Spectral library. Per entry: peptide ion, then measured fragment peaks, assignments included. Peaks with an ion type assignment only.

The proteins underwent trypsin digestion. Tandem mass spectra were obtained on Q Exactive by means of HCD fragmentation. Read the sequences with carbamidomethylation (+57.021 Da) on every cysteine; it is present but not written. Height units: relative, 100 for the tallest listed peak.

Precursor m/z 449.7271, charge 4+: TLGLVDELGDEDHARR
(175.12,25) (y1)
(187.14,29) (a2)
(215.14,14) (b2)
(270.16,36) (y4++)
(272.16,13) (b3)
(357.25,7) (a4)
(385.24,7) (b4)
(392.20,30) (y6++)
(469.21,10) (y8-H2O++)
(469.71,11) (y8-NH3++)
(478.22,100) (y8++)
(534.76,32) (y9++)
(590.28,13) (y10-H2O++)
(599.28,8) (y10++)
(656.80,15) (y11++)
(706.33,9) (y12++)
(728.38,6) (b7)
Probability: 99%

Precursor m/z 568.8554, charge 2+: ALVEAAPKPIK
(84.08,9) (imm K-NH3)
(86.10,46) (imm L/I)
(129.10,19) (y1-H2O)
(130.09,8) (y1-NH3)
(147.11,23) (y1)
(157.13,71) (a2)
(185.13,100) (b2)
(185.16,5) (internal LV-CO)
(201.09,3) (internal EA)
(201.12,15) (internal VE-CO)
(213.16,3) (internal LV)
(226.15,26) (internal PK)
(229.12,26) (internal VE)
(284.20,23) (b3)
(300.15,14) (internal VEA)
(357.25,28) (y3)
(371.19,4) (internal VEAA)
(413.24,8) (b4)
(418.25,8) (y8-H2O++)
(427.26,12) (y8++)
(436.29,3) (internal PKPI)
(476.80,52) (y9++)
(484.27,8) (b5)
(533.34,6) (y10++)
(555.31,7) (b6)
(582.40,44) (y5)
(653.43,32) (y6)
(724.47,58) (y7)
(835.50,9) (y8-H2O)
(853.51,74) (y8)
(952.58,44) (y9)
Probability: 99%